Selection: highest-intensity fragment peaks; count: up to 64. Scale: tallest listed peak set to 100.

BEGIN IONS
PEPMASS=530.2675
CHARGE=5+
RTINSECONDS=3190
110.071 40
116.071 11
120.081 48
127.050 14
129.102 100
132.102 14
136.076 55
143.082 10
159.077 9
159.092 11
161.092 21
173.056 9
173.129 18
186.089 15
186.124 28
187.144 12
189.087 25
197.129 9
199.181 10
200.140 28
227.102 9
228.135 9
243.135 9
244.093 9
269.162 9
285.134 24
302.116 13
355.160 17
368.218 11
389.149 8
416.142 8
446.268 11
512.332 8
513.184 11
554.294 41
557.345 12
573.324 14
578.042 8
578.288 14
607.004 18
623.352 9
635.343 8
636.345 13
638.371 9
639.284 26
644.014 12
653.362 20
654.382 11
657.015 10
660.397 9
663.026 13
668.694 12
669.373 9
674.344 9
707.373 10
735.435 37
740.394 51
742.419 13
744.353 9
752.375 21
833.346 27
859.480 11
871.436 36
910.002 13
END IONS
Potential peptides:
- GDQDPMGQTSFEHLKQLPNHRVL	very likely
Elemental formula: C114H179N35O36S
Calculated monoisotopic mass: 2646.2973 Da
Matched intensity: 23%
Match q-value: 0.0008
Protein match: Putative protein-lysine deacylase ABHD14B (ABHD14B, Q96IU4)
Location: 159-181
Protein's organism: Homo sapiens
Observed mass: 2646.301 Da
Assignments:
ion	m/z
F immonium	120.081
H immonium	110.071
y6	735.435
y15³⁺	607.004
y14³⁺	573.324
y1	132.102
y15²⁺	910.002
y12²⁺	742.419
y17³⁺	668.694
y6²⁺	368.218
b5	513.184
y14²⁺	859.480
y5	638.371
b2	173.056
b4	416.142

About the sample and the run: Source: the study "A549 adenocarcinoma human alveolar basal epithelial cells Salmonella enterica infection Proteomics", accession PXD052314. Organisms in this study: Escherichia coli and Homo sapiens. A549 cells infected with Salmonella enterica; MAPP proteasome-peptide isolation, proteasome pull-down and whole-cell extract; trypsin digestion for shotgun; label-free LC-MS/MS on Orbitrap Exploris 480. The sample: strain: A549; material: cells. Measurement was carried out with no protease digestion. The measurements used Orbitrap Exploris 480 as the mass spectrometer and HCD for fragmentation.